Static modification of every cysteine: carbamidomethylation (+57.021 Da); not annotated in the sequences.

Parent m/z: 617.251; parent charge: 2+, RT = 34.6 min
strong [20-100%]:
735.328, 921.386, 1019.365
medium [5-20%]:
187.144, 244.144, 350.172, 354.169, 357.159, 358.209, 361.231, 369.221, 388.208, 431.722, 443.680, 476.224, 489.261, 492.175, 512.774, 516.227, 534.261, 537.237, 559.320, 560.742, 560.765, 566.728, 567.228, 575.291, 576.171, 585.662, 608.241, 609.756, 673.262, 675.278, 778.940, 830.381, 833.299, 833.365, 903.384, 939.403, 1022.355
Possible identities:
1. TIGECS(+79.97)MSLR	0.45
2. TIGECSMS(+79.97)LR	0.45
Localization is not certain.
Protein: Tandem C2 domains nuclear protein (TC2N, Q8N9U0)
Observed mass: 1232.487 Da
Explained peaks under the best match: {"187.144": "a2+", "358.209": "y3-NH3+", "566.728": "y9++", "567.228": "y9++ isotope", "575.291": "y5-H3PO4+", "608.241": "parent-H2O++", "673.262": "y5+", "735.328": "y6-H3PO4+", "833.299": "y6+", "921.386": "y8-H3PO4+", "1019.365": "y8+"}

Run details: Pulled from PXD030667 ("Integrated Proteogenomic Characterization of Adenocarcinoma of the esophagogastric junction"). Species sampled: Homo sapiens. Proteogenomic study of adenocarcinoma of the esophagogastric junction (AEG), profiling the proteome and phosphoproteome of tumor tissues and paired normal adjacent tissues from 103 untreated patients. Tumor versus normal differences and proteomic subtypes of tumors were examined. Proteolytic enzyme: trypsin. Instrument for these spectra: autoflex.